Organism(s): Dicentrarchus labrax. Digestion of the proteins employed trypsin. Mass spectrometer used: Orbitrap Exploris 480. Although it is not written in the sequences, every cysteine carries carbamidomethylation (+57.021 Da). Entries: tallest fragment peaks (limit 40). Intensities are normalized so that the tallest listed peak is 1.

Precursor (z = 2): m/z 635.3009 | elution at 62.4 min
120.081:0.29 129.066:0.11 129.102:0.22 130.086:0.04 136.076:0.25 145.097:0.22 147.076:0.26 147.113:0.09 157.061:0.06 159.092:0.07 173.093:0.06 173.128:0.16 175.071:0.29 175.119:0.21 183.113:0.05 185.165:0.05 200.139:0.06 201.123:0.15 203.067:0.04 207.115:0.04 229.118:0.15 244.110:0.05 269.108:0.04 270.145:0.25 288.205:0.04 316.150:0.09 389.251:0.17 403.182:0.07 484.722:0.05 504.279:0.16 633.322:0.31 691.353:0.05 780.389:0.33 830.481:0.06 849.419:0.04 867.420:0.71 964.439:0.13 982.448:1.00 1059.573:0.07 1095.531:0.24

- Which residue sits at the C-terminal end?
  Arginine [R].

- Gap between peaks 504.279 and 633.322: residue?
  Subtraction gives 129.043, which matches the residue mass of glutamate (E) (129.043).

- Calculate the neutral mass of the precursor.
  Result 1268.587 Da; calc: (m/z − 1.00728) × 2.

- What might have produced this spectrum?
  {"SSLDSFEDTLR": "99%"}

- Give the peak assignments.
  y1 at 175.119, y2 at 288.205, y3 at 389.251, y4 at 504.279, y5 at 633.322, y6 at 780.389, y7 at 867.420, y8 at 982.448, y9 at 1095.531, b2 at 175.071, b4 at 403.182, y8-H2O at 964.439, b2-H2O at 157.061, b3-H2O at 270.145, a2 at 147.076, internal-SL-CO at 173.128, internal-SL-H2O at 183.113, internal-SL at 201.123, internal-DS at 203.067, internal-LD at 229.118, internal-SLD at 316.150, F immonium at 120.081

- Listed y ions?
  y1, y2, y3, y4, y5, y6, y7, y8 and y9.

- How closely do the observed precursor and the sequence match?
  Theory gives m/z 635.3015; the error is then -1.0 ppm.

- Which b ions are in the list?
  b2 and b4.